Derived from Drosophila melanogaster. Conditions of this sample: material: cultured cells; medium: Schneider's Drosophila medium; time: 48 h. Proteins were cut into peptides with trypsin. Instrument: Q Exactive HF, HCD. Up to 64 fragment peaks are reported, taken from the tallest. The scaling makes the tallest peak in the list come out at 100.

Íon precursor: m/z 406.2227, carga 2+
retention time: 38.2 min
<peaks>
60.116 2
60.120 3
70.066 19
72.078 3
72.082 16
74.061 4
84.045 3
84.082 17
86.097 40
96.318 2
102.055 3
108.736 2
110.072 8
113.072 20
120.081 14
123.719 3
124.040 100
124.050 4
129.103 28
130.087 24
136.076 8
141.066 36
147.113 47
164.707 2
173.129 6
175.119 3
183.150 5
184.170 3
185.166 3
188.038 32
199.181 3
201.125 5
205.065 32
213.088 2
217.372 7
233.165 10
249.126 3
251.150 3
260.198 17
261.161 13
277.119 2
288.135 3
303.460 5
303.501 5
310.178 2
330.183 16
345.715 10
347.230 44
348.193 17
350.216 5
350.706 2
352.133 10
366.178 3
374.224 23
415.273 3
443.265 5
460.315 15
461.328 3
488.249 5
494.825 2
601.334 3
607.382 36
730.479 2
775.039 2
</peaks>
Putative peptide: GM(+15.99)FISIK (0.99)
Chemical formula: C37H62N8O10S | Theoretical neutral mass: 810.4310 Da | Cleavages seen: 5 of 6 | Measured neutral mass: 810.431 Da
Fragment annotation: y_1 at 147.113, y_2 at 260.198, y_3 at 347.230, y_4 at 460.315, y_5 at 607.382, b_2 at 205.065, b_3 at 352.133, y_1-H2O at 129.103, y_1-NH3 at 130.087, b_2-CH4SO at 141.066, b_3-CH4SO at 288.135, b_5-CH4SO at 488.249, b_6-CH4SO at 601.334, parent-CH4SO²⁺ at 374.224, int(FIS-H2O) at 330.183, int(FIS) at 348.193, immonium K-NH3 at 84.082, immonium L/I at 86.097, immonium F at 120.081